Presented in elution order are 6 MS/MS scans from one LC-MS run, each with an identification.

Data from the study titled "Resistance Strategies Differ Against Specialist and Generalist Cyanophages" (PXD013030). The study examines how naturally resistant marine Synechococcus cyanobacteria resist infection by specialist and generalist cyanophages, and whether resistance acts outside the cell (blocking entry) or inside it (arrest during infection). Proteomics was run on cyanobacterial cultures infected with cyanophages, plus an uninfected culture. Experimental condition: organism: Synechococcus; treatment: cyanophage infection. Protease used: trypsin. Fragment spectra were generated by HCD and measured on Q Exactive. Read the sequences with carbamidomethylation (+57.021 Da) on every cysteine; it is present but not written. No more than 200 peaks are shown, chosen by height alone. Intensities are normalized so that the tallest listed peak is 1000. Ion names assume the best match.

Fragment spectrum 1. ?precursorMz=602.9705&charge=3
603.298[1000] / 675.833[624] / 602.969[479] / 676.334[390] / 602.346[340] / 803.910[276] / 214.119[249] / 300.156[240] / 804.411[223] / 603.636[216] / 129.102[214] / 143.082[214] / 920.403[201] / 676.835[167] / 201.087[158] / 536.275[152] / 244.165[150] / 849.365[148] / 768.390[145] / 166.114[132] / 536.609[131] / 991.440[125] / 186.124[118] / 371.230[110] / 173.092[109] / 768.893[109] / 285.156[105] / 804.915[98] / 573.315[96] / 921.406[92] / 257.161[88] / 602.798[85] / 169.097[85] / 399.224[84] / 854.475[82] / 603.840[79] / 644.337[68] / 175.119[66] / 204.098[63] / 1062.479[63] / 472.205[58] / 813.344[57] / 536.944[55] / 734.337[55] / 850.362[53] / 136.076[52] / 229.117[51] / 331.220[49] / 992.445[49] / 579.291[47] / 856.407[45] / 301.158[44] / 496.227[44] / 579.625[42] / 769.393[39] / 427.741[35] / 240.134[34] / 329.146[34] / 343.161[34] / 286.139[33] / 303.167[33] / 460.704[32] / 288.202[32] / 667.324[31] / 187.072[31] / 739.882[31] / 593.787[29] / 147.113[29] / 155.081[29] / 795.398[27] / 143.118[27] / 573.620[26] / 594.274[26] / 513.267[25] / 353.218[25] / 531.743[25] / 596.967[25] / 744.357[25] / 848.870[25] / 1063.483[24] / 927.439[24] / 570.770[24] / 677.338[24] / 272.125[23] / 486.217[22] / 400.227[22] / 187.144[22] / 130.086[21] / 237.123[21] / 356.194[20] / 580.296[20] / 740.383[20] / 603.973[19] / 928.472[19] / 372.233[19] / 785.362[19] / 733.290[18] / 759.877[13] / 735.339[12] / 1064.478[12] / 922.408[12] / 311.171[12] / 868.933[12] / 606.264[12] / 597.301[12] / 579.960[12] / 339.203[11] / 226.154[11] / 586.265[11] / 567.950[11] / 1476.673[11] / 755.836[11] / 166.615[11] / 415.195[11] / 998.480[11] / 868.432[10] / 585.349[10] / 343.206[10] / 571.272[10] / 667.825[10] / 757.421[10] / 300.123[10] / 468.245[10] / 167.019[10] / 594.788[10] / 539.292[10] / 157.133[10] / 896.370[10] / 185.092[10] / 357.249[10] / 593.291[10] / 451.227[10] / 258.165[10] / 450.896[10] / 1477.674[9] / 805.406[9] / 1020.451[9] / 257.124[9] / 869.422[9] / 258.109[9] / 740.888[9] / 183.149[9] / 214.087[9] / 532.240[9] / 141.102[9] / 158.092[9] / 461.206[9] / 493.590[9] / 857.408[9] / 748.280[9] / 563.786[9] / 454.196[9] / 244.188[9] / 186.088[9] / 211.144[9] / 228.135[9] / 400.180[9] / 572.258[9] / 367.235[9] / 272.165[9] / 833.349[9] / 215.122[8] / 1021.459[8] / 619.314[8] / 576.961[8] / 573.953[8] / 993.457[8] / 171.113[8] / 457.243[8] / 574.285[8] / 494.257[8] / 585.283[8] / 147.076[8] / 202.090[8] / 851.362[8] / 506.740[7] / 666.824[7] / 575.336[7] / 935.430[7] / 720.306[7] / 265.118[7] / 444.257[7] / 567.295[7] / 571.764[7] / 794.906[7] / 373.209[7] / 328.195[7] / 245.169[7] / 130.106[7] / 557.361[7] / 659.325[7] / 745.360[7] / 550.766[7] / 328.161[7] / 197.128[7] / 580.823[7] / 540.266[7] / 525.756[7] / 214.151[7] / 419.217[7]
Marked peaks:
y11(2+): 675.833
p(3+): 602.969
y11(2+) 13C: 676.334
y14(2+): 803.910
y14(2+) 13C: 804.411
y11(2+) 13C2: 676.835
b2: 201.087
y14(3+): 536.275
y13(2+): 768.390
y2(2+): 166.114
y14(3+) 13C: 536.609
a2: 173.092
y13(2+) 13C: 768.893
y14(2+) 13C2: 804.915
int. AGK: 257.161
y1: 175.119
y14(3+) 13C2: 536.944
immonium Y: 136.076
y2: 331.220
y15(3+): 579.291
y15(3+) 13C: 579.625
y13(2+) 13C2: 769.393
b4: 329.146
y11-NH3(2+): 667.324
y12(2+): 739.882
y14-NH3(2+): 795.398
p-H2O(3+): 596.967
y9(2+): 570.770
y11(2+) 13C3: 677.338
b3: 272.125
y15(3+) 13C3: 580.296
y12(2+) 13C: 740.383
y13-NH3(2+): 759.877
y15(2+) 13C: 868.933
p-H2O(3+) 13C: 597.301
y15(3+) 13C2: 579.960
int. PLQ: 339.203
b14: 1476.673
y2(2+) 13C: 166.615
y15(2+): 868.432
y9(2+) 13C: 571.272
y11-NH3(2+) 13C: 667.825
y7-NH3: 896.370
int. AGK 13C: 258.165
b14 13C: 1477.674
int. EAG: 258.109
y12(2+) 13C2: 740.888
y1-NH3: 158.092
b5: 457.243
b2 13C: 202.090
y8(2+): 506.740
y11-H2O(2+): 666.824
y14-H2O(2+): 794.906
Ranked matches:
  AEAGKPLQVYSGCDRR - 99%
Calculated mass: 1805.8843 Da
Order not fixed by the main ion series: P6-L7, V9-D14

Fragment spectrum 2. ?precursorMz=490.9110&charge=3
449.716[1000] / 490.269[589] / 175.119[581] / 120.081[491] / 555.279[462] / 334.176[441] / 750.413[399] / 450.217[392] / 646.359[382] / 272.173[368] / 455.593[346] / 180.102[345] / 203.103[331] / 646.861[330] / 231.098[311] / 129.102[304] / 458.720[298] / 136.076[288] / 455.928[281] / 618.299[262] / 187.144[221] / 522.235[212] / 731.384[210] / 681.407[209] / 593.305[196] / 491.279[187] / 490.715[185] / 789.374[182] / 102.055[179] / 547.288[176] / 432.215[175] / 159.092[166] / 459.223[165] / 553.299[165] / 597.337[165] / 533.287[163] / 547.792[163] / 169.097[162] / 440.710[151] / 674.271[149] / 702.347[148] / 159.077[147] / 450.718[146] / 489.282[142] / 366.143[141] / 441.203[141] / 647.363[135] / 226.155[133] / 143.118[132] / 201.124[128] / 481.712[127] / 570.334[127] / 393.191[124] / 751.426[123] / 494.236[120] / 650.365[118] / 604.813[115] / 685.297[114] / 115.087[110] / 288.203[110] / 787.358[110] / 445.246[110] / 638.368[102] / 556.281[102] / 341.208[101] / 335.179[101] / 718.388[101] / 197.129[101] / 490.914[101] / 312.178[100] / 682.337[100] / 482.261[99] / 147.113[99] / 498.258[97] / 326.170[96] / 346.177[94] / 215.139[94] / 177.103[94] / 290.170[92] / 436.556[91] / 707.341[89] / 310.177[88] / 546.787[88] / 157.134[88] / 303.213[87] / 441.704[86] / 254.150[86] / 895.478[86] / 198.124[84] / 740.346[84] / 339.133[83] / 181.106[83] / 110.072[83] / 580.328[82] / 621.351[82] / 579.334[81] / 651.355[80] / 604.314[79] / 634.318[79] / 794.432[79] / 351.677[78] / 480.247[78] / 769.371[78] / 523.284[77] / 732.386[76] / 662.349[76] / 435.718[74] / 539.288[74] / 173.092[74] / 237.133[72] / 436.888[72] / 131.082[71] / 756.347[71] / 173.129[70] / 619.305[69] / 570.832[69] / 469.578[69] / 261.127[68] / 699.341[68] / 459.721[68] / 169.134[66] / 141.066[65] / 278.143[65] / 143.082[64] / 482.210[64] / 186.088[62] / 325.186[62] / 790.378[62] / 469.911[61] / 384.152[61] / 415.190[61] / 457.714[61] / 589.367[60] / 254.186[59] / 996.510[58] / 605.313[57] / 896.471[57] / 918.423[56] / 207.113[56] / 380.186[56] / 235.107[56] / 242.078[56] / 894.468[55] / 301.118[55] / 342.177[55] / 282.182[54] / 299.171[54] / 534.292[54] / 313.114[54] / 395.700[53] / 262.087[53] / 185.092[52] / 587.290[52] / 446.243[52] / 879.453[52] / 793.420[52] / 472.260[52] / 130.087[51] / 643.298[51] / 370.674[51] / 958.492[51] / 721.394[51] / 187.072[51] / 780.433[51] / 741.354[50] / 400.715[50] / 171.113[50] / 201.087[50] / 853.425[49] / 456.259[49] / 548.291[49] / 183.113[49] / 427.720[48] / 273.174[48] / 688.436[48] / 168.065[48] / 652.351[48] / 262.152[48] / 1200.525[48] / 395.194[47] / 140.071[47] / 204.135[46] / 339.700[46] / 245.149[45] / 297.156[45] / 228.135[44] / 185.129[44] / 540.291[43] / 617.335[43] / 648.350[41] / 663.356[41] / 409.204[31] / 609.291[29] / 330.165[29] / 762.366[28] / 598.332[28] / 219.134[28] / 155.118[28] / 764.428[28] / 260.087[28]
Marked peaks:
y1: 175.119
y4: 618.299
y5: 731.384
b5: 593.305
immonium E: 102.055
immonium W: 159.092
b4: 494.236
p(3+): 490.914
b6: 740.346
immonium H: 110.072
y7-H2O(2+): 480.247
y5 13C: 732.386
b2: 237.133
y4 13C: 619.305
p-CH4SO(3+): 469.578
p-CH4SO(3+) 13C: 469.911
y3-NH3: 415.190
b6(2+): 370.674
b6 13C: 741.354
b7: 853.425
b5(2+): 297.156
Ranked matches:
  VHEQVM[Oxidation]LWQER - 90%
Calculated mass: 1469.7085 Da
Order not fixed by the main ion series: V1-H2, E3-Q4, W8-E10

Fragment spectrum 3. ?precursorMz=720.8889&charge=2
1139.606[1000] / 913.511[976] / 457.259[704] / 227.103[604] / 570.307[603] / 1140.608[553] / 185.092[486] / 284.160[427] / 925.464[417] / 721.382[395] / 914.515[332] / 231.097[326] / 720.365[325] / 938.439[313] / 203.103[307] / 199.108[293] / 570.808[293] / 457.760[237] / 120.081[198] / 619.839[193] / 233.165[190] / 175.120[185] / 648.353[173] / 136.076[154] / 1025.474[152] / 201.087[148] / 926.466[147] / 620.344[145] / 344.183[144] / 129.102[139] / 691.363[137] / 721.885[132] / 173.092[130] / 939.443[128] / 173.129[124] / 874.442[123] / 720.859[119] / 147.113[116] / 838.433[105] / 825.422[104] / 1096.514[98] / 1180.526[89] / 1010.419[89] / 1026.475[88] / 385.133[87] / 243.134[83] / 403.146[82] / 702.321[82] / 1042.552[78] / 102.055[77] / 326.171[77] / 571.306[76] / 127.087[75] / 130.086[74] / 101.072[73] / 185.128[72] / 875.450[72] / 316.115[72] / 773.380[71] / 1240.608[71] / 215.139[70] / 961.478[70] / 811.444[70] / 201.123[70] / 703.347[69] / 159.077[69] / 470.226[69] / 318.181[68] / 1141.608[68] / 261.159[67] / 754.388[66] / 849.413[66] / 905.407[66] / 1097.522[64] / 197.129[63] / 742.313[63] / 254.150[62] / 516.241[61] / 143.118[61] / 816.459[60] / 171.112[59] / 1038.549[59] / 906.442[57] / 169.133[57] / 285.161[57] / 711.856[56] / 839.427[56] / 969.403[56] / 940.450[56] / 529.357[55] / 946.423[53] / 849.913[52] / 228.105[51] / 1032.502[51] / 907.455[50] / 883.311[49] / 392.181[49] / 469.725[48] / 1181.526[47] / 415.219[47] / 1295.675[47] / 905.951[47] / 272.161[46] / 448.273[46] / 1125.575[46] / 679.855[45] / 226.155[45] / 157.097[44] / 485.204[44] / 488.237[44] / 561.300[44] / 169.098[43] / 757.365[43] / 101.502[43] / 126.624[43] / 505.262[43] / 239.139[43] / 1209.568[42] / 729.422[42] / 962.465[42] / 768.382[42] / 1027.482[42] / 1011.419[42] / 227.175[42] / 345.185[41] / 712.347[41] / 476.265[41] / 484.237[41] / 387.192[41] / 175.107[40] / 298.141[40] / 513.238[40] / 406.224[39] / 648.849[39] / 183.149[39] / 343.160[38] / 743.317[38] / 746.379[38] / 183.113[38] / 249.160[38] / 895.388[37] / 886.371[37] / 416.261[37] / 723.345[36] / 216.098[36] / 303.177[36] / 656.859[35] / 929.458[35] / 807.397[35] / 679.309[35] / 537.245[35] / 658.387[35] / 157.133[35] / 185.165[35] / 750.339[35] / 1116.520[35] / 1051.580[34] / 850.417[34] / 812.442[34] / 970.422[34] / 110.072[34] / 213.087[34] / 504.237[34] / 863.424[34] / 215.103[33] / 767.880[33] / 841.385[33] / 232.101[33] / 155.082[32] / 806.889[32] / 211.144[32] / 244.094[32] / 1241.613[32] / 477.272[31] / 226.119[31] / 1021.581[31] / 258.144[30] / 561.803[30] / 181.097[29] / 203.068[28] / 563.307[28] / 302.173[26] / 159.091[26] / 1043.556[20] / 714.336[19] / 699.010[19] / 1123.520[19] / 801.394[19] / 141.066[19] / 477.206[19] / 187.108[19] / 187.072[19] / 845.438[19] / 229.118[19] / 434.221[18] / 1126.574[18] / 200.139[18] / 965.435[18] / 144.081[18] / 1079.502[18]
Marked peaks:
y10: 1139.606
y8: 913.511
y8(2+): 457.259
y10(2+): 570.307
y10 13C: 1140.608
b2-H2O: 185.092
b3-H2O: 284.160
y8 13C: 914.515
b2: 203.103
y10(2+) 13C: 570.808
y8(2+) 13C: 457.760
y11(2+): 619.839
y1: 175.120
y11(2+) 13C: 620.344
y9: 1042.552
immonium E: 102.055
int. VPE: 326.171
y10(2+) 13C2: 571.306
immonium Q: 101.072
y10 13C2: 1141.608
y7: 816.459
b3-H2O 13C: 285.161
y10-H2O(2+): 561.300
y6: 729.422
b7: 712.347
a2: 175.107
y3: 416.261
y2: 303.177
y5: 658.387
y10-H2O(2+) 13C: 561.803
b3: 302.173
y9 13C: 1043.556
Ranked matches:
  TTVPEPSAELLQR - 99%
Calculated mass: 1439.7620 Da
Order not fixed by the main ion series: E9-L10
Looks chimeric with: AEDSISFGADSTLK (2+, m/z 720.85): y1 147.113, b2 201.087, b3 316.115, b4 403.146, y4 448.273, y5 563.307, y7 691.363, y8 838.433, y9 925.464, y10 1038.549, y11 1125.575, y12 1240.608

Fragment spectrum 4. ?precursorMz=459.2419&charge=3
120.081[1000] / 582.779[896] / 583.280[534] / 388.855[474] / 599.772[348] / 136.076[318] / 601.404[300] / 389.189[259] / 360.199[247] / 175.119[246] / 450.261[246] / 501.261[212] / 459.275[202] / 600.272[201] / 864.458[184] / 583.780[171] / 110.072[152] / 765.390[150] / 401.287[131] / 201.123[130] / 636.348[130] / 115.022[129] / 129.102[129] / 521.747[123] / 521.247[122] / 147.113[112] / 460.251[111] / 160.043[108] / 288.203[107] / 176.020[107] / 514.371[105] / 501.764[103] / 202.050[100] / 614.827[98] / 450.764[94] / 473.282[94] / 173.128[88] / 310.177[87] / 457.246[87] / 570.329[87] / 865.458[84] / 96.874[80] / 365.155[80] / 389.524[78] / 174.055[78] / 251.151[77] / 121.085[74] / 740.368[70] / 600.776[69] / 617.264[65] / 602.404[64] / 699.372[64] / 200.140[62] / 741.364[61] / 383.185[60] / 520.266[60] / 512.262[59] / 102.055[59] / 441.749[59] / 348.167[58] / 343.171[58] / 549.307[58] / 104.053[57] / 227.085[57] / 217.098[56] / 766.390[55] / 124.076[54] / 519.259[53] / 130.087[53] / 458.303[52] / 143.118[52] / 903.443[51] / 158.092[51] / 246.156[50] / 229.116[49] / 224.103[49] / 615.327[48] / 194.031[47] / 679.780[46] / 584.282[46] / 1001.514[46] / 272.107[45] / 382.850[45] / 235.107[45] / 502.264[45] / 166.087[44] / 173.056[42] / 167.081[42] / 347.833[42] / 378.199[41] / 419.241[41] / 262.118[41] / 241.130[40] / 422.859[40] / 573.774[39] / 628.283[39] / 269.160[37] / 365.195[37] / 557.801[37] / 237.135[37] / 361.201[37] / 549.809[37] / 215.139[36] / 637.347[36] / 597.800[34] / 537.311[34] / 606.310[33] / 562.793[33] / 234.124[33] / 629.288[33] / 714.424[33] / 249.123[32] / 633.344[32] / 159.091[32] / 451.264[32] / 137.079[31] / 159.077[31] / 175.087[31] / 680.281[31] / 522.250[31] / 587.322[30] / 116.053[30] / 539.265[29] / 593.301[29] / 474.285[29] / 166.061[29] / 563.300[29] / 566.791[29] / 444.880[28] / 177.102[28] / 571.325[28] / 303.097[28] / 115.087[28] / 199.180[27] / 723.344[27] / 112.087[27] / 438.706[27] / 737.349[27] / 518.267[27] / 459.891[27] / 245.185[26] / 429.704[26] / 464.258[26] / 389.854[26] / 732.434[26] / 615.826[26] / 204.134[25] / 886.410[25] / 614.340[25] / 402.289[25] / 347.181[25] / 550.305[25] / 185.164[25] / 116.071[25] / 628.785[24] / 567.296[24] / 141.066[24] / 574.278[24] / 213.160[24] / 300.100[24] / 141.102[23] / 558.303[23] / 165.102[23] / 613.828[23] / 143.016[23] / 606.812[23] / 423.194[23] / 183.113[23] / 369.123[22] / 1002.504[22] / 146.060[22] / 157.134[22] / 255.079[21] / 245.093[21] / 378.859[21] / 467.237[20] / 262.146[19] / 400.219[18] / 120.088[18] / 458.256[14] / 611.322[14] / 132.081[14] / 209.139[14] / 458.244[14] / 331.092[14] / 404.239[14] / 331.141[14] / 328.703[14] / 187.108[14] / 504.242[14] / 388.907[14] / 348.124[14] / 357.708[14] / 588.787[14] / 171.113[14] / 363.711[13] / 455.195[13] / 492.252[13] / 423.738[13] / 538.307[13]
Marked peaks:
immonium F: 120.081
immonium Y: 136.076
y3: 360.199
y1: 175.119
y8(2+): 501.261
y7: 864.458
immonium H: 110.072
y6: 765.390
y5: 636.348
y8(2+) 13C: 501.764
y10(2+): 614.827
y4: 473.282
y7 13C: 865.458
immonium F 13C: 121.085
b6: 740.368
b4: 512.262
immonium E: 102.055
y3-NH3: 343.171
y6 13C: 766.390
b7: 903.443
y1-NH3: 158.092
y2: 246.156
y10(2+) 13C: 615.327
y8: 1001.514
y8(2+) 13C2: 502.264
b2: 262.118
int. NIH: 365.195
y9(2+): 557.801
y3 13C: 361.201
y5 13C: 637.347
y10-NH3(2+): 606.310
a2: 234.124
immonium Y 13C: 137.079
y4 13C: 474.285
b6-NH3: 723.344
immonium R-NH3: 112.087
y10(2+) 13C2: 615.826
b7-NH3: 886.410
y9(2+) 13C: 558.303
y10-NH3(2+) 13C: 606.812
b2-NH3: 245.093
b5: 611.322
y8-H2O(2+): 492.252
Ranked matches:
  FNIHVEYINAR - 99%
Calculated mass: 1374.7044 Da
Order not fixed by the main ion series: none

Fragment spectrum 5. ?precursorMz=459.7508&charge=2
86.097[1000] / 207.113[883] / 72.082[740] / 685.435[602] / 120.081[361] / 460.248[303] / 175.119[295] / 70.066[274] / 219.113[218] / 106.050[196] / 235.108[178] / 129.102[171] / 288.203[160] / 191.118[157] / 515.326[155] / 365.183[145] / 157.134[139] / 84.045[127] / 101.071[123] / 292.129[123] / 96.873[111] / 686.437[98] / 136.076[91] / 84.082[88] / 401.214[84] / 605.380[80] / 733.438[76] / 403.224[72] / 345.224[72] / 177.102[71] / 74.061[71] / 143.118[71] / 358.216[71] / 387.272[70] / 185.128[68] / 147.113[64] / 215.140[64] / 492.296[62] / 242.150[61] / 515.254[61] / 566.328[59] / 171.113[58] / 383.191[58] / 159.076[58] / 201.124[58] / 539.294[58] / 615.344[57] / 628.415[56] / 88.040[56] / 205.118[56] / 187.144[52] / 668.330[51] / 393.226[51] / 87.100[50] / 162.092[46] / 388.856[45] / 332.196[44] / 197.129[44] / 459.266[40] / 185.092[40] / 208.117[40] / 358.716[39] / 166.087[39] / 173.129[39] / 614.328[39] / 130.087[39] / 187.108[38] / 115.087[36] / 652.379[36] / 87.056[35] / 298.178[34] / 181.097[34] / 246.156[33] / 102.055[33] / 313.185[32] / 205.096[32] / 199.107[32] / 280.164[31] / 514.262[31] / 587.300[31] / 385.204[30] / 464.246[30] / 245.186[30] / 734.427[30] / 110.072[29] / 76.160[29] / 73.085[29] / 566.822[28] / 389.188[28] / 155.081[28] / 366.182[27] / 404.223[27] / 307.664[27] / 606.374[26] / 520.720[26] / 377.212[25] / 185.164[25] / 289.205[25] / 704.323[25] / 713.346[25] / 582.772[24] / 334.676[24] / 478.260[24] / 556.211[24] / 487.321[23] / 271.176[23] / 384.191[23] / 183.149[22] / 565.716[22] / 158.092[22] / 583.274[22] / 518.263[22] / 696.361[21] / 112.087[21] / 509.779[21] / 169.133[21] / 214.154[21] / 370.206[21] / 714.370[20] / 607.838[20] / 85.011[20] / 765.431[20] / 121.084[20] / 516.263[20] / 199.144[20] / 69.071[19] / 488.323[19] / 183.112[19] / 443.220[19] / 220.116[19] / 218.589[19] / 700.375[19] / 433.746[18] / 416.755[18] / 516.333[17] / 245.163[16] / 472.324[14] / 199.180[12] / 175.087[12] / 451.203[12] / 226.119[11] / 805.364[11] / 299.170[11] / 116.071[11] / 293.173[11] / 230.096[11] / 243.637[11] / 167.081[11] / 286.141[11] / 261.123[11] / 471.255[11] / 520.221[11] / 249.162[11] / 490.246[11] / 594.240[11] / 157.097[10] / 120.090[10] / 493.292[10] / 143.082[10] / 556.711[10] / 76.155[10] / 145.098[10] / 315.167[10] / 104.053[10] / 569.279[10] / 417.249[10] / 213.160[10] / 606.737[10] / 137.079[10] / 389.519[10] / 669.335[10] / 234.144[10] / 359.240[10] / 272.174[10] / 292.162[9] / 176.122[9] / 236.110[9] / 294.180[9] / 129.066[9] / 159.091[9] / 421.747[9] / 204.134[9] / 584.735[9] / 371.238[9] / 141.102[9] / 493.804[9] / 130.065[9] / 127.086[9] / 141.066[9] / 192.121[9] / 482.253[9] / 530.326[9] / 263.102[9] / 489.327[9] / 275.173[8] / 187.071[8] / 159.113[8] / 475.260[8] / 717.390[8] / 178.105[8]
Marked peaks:
immonium L/I: 86.097
immonium V: 72.082
immonium F: 120.081
immonium P: 70.066
b2: 219.113
y1: 106.050
a2: 191.118
y4: 403.224
immonium T: 74.061
int. PSPT: 383.191
y1-H2O: 88.040
y2: 205.118
immonium L/I 13C: 87.100
b3: 332.196
y2-H2O: 187.108
int. LPS: 298.178
int. LPS-H2O: 280.164
y6: 587.300
y4-H2O: 385.204
immonium V 13C: 73.085
int. PSPT 13C: 384.191
b7-H2O: 696.361
b7: 714.370
immonium F 13C: 121.084
b2 13C: 220.116
y7: 700.375
int. SPT: 286.141
y5: 490.246
a2 13C: 192.121
Ranked matches:
  AFLPSPTVS - 95%
Calculated mass: 917.4858 Da
Order not fixed by the main ion series: A1-F2, P6-T7

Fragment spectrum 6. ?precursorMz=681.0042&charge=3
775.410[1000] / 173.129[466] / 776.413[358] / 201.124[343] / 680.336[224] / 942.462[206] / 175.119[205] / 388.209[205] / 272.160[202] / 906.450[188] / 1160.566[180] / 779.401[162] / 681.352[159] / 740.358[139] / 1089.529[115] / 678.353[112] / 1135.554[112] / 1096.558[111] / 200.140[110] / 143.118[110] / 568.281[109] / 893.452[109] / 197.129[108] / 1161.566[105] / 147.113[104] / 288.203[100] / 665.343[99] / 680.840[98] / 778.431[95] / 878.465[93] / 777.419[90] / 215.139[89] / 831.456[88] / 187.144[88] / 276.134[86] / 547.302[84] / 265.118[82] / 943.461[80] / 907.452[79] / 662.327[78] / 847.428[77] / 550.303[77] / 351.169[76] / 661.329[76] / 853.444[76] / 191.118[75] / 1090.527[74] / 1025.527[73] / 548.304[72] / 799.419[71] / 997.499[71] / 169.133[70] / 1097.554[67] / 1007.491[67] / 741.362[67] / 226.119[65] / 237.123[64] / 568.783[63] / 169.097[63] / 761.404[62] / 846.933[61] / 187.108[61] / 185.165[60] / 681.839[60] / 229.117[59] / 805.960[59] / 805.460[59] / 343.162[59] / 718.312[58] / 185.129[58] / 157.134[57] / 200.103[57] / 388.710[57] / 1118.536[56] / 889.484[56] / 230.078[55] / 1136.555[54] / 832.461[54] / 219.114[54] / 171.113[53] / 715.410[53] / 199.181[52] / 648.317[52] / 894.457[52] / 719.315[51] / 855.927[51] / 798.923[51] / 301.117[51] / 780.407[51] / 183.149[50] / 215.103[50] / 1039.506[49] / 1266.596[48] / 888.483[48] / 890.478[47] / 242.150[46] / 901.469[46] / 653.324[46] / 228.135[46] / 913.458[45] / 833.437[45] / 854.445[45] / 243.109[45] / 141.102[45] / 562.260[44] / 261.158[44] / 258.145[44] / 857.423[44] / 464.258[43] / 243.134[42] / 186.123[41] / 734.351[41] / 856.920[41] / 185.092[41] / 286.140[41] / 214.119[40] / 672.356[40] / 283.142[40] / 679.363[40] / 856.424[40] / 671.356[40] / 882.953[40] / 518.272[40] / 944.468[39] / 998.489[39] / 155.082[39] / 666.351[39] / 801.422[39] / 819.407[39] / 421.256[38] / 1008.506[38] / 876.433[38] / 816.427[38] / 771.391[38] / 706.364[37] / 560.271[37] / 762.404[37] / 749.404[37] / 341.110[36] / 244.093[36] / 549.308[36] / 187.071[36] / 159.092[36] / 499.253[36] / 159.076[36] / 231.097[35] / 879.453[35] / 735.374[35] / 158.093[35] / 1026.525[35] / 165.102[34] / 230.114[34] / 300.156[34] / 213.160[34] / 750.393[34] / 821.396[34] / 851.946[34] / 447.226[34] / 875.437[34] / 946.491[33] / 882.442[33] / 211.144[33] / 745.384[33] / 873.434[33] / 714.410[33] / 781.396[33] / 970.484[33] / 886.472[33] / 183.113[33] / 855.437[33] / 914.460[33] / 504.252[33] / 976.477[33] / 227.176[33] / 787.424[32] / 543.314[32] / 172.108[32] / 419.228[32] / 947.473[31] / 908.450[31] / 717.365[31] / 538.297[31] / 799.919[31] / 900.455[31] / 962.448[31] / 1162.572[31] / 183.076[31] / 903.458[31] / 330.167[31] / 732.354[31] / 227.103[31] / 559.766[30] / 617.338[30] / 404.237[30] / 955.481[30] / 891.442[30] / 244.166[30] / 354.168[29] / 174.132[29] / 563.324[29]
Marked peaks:
y6: 775.410
y6 13C: 776.413
y1: 175.119
y6(2+): 388.209
y7: 906.450
y5: 678.353
b9: 1135.554
b9(2+): 568.281
b7: 893.452
b5: 665.343
b6: 778.431
y6 13C2: 777.419
y7 13C: 907.452
y4: 550.303
y5-NH3: 661.329
b8: 1007.491
b9(2+) 13C: 568.783
b6-NH3: 761.404
int. LDN: 343.162
y6(2+) 13C: 388.710
b9-NH3: 1118.536
b9 13C: 1136.555
b5-NH3: 648.317
b7 13C: 894.457
b10: 1266.596
b4: 518.272
b5 13C: 666.351
y3: 421.256
b7-NH3: 876.433
b9-NH3(2+) 13C: 560.271
b6-NH3 13C: 762.404
y1-NH3: 158.093
b7(2+): 447.226
b7-H2O: 875.437
b8(2+): 504.252
y7 13C2: 908.450
b9-NH3(2+): 559.766
Ranked matches:
  KFQNFLDNQMPQEVFR - 99%
Calculated mass: 2039.9887 Da
Order not fixed by the main ion series: K1-N4, V14-F15
Looks chimeric with: SIAFYTDVLGM[Oxidation]K (2+, m/z 680.85): y1 147.113, b2 201.124, b3 272.160, y3 351.169, b4 419.228, y4 464.258, y5 563.324, y7 779.401, y8 942.462, y9 1089.529, y10 1160.566